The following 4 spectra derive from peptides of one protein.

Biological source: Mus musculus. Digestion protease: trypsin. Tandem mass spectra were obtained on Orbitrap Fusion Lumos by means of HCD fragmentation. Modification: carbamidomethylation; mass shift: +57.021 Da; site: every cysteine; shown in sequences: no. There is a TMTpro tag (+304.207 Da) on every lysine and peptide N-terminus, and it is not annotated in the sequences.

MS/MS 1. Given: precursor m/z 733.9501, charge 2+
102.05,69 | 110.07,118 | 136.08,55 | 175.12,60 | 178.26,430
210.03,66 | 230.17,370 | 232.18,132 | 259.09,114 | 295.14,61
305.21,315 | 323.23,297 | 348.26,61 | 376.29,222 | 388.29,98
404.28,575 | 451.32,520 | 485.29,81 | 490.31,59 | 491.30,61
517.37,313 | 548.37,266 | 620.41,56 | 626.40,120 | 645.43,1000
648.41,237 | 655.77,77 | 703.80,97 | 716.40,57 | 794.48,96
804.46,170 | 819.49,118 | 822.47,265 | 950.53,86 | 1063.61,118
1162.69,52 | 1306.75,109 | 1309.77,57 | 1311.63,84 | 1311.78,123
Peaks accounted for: 305.21: tag ion | 376.29: a(1) | 404.28: b(1) | 451.32: y(1) | 517.37: b(2) | 548.37: y(2) | 620.41: a(3) | 645.43: y(3) | 648.41: b(3) | 794.48: a(5) | 804.46: b(5)-H2O | 819.49: y(5) | 822.47: b(5) | 950.53: y(6) | 1063.61: y(7)
Putative peptide: VLMSSPPK
Estimated confidence: 99%

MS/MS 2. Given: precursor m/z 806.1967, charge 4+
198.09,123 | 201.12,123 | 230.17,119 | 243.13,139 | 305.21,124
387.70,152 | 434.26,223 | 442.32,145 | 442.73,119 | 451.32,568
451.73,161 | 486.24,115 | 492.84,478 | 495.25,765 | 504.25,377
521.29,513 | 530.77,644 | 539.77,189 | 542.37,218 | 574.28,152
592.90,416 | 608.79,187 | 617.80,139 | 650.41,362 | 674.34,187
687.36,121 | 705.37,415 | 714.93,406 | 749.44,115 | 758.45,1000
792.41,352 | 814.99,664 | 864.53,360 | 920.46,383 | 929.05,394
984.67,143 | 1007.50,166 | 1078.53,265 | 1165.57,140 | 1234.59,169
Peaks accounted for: 201.12: SL internal | 243.13: LE internal | 305.21: tag ion | 434.26: b(1) | 442.32: y(2) 2+ | 451.32: y(1) | 492.84: y(3) 2+ | 521.29: b(2) | 542.37: y(4) 2+ | 592.90: y(5) 2+ | 650.41: y(6) 2+ | 687.36: b(4)-H2O | 705.37: b(4) | 714.93: y(7) 2+ | 749.44: y(8)-H2O 2+ | 758.45: y(8) 2+ | 792.41: b(5) | 814.99: y(9) 2+ | 864.53: y(10) 2+ | 920.46: b(6) | 929.05: y(11) 2+ | 984.67: y(3) | 1007.50: b(7) | 1078.53: b(8) | 1165.57: b(9) | 1234.59: b(10)-H2O
Putative peptide: ESPSSQSASSLEVLSEDTVTKK
Estimated confidence: 99%

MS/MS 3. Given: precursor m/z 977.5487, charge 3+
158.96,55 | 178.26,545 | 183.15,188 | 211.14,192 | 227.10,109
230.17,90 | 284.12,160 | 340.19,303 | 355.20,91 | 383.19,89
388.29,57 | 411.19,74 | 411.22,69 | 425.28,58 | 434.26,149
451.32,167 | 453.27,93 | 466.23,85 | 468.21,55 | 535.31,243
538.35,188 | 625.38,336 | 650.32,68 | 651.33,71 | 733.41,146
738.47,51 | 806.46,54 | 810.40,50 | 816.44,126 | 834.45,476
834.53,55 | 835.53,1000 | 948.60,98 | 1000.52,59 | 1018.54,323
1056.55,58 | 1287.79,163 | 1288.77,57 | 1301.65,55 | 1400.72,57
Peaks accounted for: 183.15: PL-CO internal | 211.14: PL internal | 227.10: PE internal | 284.12: PEG internal | 340.19: PLE internal | 383.19: TPSP internal | 411.19: PSPE internal | 411.22: APLE internal | 434.26: b(1) | 451.32: y(1) | 453.27: PLEI internal | 468.21: PSPEG internal | 535.31: b(2) | 538.35: y(2) | 625.38: y(3) | 733.41: b(4) | 738.47: y(4) | 806.46: a(5) | 816.44: b(5)-H2O | 834.45: b(5) | 835.53: y(5) | 948.60: y(6) | 1000.52: b(7)-H2O | 1018.54: b(7) | 1287.79: y(9) | 1301.65: b(10) | 1400.72: b(11)
Putative peptide: ETPTTPSPEGVTAAPLEIPISSK
Estimated confidence: 99%

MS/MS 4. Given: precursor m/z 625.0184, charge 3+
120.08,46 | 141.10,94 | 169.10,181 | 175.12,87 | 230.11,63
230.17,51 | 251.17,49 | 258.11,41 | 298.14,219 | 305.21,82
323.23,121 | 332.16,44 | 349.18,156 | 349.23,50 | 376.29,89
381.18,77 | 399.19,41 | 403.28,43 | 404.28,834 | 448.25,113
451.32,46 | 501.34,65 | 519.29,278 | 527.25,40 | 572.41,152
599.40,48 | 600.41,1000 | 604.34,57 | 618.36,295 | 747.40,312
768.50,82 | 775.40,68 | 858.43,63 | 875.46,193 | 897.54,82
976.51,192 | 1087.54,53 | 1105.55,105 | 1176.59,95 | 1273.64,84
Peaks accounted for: 141.10: PA-CO internal | 169.10: PA internal | 175.12: y(1) | 230.11: TQ internal | 258.11: QE internal | 298.14: PAE internal | 305.21: tag ion | 332.16: y(3)-NH3 | 349.18: y(3) | 376.29: a(1) | 399.19: PAET internal | 404.28: b(1) | 448.25: y(4) | 501.34: b(2) | 519.29: y(5) | 527.25: PAETQ internal | 572.41: a(3) | 600.41: b(3) | 618.36: y(6) | 747.40: y(7) | 768.50: b(5) | 858.43: y(8)-NH3 | 875.46: y(8) | 897.54: b(6) | 976.51: y(9) | 1087.54: y(10)-H2O | 1105.55: y(10) | 1176.59: y(11) | 1273.64: y(12)
Putative peptide: VPVPAETQEVAVSSR
Estimated confidence: 99%

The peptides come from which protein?
Nascent polypeptide-associated complex subunit alpha, muscle-specific form (Naca, P70670).